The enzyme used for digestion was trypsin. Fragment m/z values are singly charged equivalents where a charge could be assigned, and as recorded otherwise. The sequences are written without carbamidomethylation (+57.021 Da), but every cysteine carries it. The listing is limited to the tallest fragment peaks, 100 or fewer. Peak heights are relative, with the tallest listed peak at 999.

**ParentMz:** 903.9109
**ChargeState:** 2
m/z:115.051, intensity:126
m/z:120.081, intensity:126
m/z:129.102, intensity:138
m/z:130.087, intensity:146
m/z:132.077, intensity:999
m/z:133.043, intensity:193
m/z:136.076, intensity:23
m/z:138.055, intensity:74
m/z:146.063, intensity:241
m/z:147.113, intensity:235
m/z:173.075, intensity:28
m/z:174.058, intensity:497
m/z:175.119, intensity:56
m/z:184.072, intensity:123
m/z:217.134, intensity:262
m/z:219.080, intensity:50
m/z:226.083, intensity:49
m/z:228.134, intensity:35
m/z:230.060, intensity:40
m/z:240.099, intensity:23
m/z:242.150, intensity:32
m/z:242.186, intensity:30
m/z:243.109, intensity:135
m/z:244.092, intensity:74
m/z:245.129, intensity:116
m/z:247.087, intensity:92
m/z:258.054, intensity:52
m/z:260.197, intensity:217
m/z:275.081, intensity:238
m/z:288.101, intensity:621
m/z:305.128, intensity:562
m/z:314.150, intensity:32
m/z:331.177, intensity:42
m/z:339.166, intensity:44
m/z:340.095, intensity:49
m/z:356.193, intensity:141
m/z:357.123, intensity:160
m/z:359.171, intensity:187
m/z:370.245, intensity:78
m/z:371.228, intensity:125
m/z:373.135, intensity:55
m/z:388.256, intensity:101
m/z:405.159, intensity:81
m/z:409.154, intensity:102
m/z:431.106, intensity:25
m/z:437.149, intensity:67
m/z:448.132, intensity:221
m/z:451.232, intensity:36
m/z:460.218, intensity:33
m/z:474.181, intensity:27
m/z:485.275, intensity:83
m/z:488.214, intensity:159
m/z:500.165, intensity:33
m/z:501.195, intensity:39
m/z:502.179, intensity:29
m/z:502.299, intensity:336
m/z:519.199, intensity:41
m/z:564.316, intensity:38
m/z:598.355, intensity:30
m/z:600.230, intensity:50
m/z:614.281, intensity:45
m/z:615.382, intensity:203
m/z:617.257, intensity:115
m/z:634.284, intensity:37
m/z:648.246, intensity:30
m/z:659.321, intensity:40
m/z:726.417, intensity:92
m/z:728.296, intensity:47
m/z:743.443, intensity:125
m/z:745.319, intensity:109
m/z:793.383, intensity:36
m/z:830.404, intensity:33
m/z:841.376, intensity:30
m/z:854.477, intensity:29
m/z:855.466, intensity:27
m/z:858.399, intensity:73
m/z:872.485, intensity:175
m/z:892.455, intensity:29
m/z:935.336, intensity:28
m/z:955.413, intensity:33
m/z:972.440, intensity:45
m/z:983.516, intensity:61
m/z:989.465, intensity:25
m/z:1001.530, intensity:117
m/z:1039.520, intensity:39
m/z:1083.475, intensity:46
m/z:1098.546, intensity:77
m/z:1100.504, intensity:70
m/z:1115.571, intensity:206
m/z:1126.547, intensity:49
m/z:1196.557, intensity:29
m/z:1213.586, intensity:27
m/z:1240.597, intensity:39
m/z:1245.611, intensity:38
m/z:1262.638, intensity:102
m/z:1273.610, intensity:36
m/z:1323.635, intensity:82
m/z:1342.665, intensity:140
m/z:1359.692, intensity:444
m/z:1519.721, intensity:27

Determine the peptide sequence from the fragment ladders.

The uncharged mass of the precursor at m/z 903.9109 (2+) is 1805.807 Da.

Starting from water plus a proton (19.018), the y series reads from the C-terminus:
y1 147.113: +128.095 = K
y2 260.197: +113.084 = L/I
y3 388.256: +128.059 = Q
y4 502.299: +114.043 = N
y5 615.382: +113.083 = L/I
y6 743.443: +128.061 = Q
y7 872.485: +129.042 = E
y8 1001.530: +129.045 = E
y9 1115.571: +114.041 = N
y10 1262.638: +147.067 = F
y11 1359.692: +97.054 = P
y12 1519.721: +160.029 = C(+57.02)
From: last y ion; to: whole peptide (MH+); difference: 287.09 = a stretch of undetermined residues

b ladder as read from the N-terminus, with a proton (1.007) as the base:
b1 174.058: +173.051 = M with the terminal +42.01
b2 288.101: +114.043 = N
b3 448.132: +160.031 = C(+57.02)
b? 935.336: +487.204 = a stretch of undetermined residues

Match: [+42.0106]-MNCPFNEEQLNQLK, calculated mass 1805.808 Da. These steps cannot tell L from I.

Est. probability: 0.99
Fragment matches: F immonium at 120.08; y1-H2O at 129.10; y1-NH3 at 130.09; C(cam) immonium at 133.04; a1 at 146.06; y1 at 147.11; b1 at 174.06; int(PF-CO) at 217.13; int(NE-H2O) at 226.08; int(LN) at 228.13; int(QL) at 242.15; y2-H2O at 242.19; int(NQ) at 243.11; int(NE) at 244.09; int(PF) at 245.13; int(NC-CO) at 247.09; y2 at 260.20; int(NC) at 275.08; b2 at 288.10; int(QLN) at 356.19; int(PFN) at 359.17; y3-H2O at 370.25; y3-NH3 at 371.23; int(NEE) at 373.14; y3 at 388.26; int(CPF) at 405.16; b3-NH3 at 431.11; b3 at 448.13; y4-NH3 at 485.28; int(PFNE) at 488.21; int(NEEQ) at 501.20; y4 at 502.30; int(NCPF) at 519.20; y5-NH3 at 598.36; y5 at 615.38; int(PFNEE) at 617.26; y6-NH3 at 726.42; y6 at 743.44; int(PFNEEQ) at 745.32; y7-H2O at 854.48; y7 at 872.49; b7 at 935.34; y8-H2O at 983.52; y8 at 1001.53; y9-NH3 at 1098.55; y9 at 1115.57; y10-NH3 at 1245.61; y10 at 1262.64; y11-NH3 at 1342.67; y11 at 1359.69; y12 at 1519.72